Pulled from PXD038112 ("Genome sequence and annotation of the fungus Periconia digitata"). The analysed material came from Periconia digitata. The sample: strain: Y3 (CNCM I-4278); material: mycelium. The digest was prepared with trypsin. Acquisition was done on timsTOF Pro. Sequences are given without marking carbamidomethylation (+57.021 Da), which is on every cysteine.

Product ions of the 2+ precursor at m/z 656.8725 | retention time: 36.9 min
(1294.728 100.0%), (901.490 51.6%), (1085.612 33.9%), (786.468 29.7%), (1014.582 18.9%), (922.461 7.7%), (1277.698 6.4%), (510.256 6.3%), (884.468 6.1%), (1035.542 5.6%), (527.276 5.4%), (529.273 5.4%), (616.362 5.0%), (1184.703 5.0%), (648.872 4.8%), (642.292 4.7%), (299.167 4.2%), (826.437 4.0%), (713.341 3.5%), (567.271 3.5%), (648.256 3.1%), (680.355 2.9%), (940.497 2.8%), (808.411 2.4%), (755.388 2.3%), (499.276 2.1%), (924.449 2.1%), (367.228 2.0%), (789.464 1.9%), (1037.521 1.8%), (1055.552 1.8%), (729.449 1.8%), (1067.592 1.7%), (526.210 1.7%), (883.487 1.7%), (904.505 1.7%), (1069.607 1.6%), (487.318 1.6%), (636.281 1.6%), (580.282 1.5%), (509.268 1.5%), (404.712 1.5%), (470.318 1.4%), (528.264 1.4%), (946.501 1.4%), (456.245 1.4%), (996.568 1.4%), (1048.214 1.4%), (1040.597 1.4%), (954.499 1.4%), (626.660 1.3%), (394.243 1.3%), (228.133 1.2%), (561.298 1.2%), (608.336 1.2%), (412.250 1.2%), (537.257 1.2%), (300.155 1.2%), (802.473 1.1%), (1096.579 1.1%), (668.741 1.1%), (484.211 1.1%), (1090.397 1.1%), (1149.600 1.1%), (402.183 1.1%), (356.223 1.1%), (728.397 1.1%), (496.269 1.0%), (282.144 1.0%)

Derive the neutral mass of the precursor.
The calculation (m/z − 1.00728) × 2 returns 1311.730 Da.

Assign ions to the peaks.
487.318 (y4); 616.362 (y5); 729.449 (y6); 786.468 (y7); 901.490 (y8); 1014.582 (y9); 1085.612 (y10); 1184.703 (y11); 228.133 (b2); 299.167 (b3); 412.250 (b4); 527.276 (b5); 826.437 (b8); 356.223 (y6-H2O++); 883.487 (y8-H2O); 884.468 (y8-NH3); 996.568 (y9-H2O); 499.276 (y9-NH3++); 1067.592 (y10-H2O); 282.144 (b3-NH3); 394.243 (b4-H2O); 509.268 (b5-H2O); 510.256 (b5-NH3); 567.271 (b6-NH3); 680.355 (b7-NH3); 808.411 (b8-H2O); 922.461 (b9-H2O); 1035.542 (b10-H2O); 1149.600 (b11-NH3); 300.155 (int. ALD)

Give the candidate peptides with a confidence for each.
QVALDGLENILK
Assignment confidence: very high, 99%

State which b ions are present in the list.
b2, b3, b4, b5 and b8.